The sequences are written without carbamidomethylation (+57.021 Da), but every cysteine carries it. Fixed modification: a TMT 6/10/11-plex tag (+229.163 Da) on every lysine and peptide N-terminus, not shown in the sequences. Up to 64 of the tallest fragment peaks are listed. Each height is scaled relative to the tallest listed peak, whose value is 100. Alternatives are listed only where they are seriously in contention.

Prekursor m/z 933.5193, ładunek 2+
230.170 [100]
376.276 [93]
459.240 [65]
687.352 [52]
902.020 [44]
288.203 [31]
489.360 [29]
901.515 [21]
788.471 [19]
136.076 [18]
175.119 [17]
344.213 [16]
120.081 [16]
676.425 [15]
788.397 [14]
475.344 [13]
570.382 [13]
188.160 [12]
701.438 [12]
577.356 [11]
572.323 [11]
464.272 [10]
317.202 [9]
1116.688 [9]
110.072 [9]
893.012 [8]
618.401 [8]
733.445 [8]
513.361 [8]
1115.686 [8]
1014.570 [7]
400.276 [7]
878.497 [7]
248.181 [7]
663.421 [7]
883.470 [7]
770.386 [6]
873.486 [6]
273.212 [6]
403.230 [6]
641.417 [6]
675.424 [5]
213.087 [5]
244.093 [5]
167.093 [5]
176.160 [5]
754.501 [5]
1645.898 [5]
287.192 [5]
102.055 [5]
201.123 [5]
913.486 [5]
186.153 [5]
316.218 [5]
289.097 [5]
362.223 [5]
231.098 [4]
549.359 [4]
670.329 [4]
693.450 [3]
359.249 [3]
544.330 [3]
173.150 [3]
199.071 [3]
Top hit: NDLDTLLSM(ox)EIK [99%]
Modified residues: oxidation on M9; Elemental formula: C75[13C]8H142N16[15N]2O27S; Calculated monoisotopic mass: 1865.0222 Da; Precursor error: +1.0 ppm; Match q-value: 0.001; Protein match: Engulfment and cell motility protein 1 (Elmo1, Q8BPU7); Position in protein: 684-695; Observed mass: 1865.024 Da
Peaks accounted for: 376.28 -> y_1, 489.36 -> y_2, 618.40 -> y_3, 344.21 -> b_1, 459.24 -> b_2, 572.32 -> b_3, 687.35 -> b_4, 788.40 -> b_5, 1014.57 -> b_7, 359.25 -> y_1-NH3, 701.44 -> y_4-CH4SO, 788.47 -> y_5-CH4SO, 1115.69 -> y_8-CH4SO, 670.33 -> b_4-NH3, 770.39 -> b_5-H2O, 883.47 -> b_6-H2O, 316.22 -> a_1, 544.33 -> a_3, 901.52 -> prec-CH4SO 2+, 102.06 -> imm E, 230.17 -> intact tag, 902.02 -> prec-CH4SO 2+ isotope, 1116.69 -> y_8-CH4SO isotope

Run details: The analysed material came from Mus musculus. Recorded for this sample: strain: C57BL/6 background; material: tibialis anterior muscle; health: mixed: healthy and Duchenne muscular dystrophy models; time: 16 weeks of age; multiplexed genotypes: wild type, mdx, mdx52 (3 mice each); fraction: IEF fraction 16. Digested with trypsin. The peptide ions were fragmented by HCD; the mass spectrometer was Q Exactive.